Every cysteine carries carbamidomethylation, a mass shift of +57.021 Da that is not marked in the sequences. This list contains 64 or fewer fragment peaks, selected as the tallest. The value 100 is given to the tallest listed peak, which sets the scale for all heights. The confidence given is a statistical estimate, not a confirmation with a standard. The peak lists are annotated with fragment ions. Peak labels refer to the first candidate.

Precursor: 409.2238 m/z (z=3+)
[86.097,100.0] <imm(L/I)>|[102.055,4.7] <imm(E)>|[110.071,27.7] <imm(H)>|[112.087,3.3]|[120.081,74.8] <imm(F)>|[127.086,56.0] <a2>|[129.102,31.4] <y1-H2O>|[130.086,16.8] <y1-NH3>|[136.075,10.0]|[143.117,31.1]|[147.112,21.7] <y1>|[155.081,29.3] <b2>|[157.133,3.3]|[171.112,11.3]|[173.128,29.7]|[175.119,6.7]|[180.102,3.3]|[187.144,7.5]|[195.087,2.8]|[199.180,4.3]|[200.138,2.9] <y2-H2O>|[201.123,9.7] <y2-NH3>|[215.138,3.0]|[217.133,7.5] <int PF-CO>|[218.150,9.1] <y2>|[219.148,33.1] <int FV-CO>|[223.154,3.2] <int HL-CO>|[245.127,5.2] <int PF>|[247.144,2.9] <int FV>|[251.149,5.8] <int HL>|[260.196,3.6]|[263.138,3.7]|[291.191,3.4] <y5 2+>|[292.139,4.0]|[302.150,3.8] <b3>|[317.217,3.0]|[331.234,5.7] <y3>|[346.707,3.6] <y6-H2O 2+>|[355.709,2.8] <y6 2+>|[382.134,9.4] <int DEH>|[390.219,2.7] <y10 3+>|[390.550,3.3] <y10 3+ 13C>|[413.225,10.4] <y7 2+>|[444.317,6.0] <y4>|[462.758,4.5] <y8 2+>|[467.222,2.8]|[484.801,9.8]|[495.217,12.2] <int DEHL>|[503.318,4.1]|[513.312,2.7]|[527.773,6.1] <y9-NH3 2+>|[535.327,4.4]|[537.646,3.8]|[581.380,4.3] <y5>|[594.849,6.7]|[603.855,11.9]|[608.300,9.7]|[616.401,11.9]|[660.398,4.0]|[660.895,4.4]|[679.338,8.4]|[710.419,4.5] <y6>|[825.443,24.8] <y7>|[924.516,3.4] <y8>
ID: GPFVDEHLLAK
P(correct): 99%
Modified residues: none
Molecular formula: C57H88N14O16
Monoisotopic mass: 1224.6503 Da
Precursor error: -0.6 ppm
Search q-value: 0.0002
Precursor neutral mass: 1224.650 Da

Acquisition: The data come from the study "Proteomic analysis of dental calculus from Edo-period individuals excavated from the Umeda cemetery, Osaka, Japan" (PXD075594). Sample conditions: organism: Homo sapiens; material: dental calculus (archaeological). Digestion protease: trypsin. Spectra were recorded on Q Exactive Plus using HCD fragmentation.